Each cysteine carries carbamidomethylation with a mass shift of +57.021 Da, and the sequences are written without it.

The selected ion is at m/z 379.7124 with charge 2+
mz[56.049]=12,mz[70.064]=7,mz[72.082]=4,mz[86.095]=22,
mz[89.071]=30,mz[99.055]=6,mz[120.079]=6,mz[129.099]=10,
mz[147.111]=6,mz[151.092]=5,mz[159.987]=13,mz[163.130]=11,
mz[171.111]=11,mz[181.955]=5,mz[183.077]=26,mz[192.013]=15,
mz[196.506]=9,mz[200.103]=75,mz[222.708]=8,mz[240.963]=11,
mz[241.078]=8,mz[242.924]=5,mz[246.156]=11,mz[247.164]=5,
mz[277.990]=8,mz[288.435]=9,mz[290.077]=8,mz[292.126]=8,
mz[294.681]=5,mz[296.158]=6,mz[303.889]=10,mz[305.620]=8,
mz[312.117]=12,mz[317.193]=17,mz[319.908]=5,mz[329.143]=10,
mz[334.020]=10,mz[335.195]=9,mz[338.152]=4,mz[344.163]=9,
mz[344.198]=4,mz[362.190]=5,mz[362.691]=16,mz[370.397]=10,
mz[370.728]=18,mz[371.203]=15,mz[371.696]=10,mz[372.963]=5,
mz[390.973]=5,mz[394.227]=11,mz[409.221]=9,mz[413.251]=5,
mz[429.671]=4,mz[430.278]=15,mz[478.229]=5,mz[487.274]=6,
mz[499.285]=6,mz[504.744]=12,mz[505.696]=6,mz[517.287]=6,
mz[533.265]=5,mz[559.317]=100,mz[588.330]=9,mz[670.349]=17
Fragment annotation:
* 246.156 = y2
* 317.193 = y3
* 430.278 = y4
* 559.317 = y5
* 200.103 = b2
* 329.143 = b3
* 413.251 = y4-NH3
* 670.349 = y6-NH3
* 183.077 = b2-NH3
* 312.117 = b3-NH3
* 86.095 = Imm-L/I
Top candidate: AQEIAAR [0.75]; something unlisted [0.25]
Neutral mass: 757.410 Da

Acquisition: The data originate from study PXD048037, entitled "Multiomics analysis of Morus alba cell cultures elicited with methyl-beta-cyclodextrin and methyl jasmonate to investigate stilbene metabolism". Material from Morus alba was analysed. Sample conditions: material: suspension culture cells; extract: total protein, phenol extraction, tryptic digest. Proteins were subjected to digestion with trypsin. Recorded with CID fragmentation (instrument: 6550 iFunnel Q-TOF LC/MS).